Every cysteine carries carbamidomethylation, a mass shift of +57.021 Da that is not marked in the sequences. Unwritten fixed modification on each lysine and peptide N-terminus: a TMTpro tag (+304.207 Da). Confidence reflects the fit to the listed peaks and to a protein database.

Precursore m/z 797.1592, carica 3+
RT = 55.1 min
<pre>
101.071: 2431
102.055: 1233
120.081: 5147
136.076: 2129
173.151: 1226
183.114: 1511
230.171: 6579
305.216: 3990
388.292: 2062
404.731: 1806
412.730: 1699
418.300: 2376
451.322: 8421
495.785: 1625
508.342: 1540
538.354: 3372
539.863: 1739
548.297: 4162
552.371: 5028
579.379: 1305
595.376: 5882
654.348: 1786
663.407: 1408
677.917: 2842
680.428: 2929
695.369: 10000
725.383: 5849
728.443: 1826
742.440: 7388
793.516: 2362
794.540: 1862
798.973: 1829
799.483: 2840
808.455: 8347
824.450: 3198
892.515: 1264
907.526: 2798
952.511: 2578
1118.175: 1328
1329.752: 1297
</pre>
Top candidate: IKVEFEELLQTK
Match probability: 0.99
Modified residues: only the fixed ones
Formula: C92[13C]21H188N18[15N]6O30
Calculated monoisotopic mass: 2388.4450 Da
Mass error: +4.5 ppm
Protein match: PDZ domain-containing protein 8 (Pdzd8, B9EJ80)
Protein positions: 122-133
Taxon: Mus musculus
Interpreted peaks: 101.071 Q immonium, 102.055 E immonium, 120.081 F immonium, 305.216 cleaved tag, 418.300 b1, 451.322 y1, 539.863 b4++, 552.371 y2, 663.407 y3-NH3, 677.917 b6++, 680.428 y3, 742.440 b7++, 793.516 y4, 798.973 b8++
Likely also present: AYDAVQLFALTGPAESK, charge 3, m/z 797.12; its peaks: 538.354 y2, 654.348 b3, 725.383 b4, 824.450 b5, 892.515 y6, 952.511 b6

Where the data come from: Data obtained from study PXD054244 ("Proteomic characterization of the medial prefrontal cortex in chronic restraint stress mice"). Sample organism: Mus musculus. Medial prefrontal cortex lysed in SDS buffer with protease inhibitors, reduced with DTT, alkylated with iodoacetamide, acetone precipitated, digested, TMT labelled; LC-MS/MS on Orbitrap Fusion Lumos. Conditions of this sample: material: medial prefrontal cortex. The proteins had been digested by trypsin. Data acquired on Orbitrap Fusion Lumos.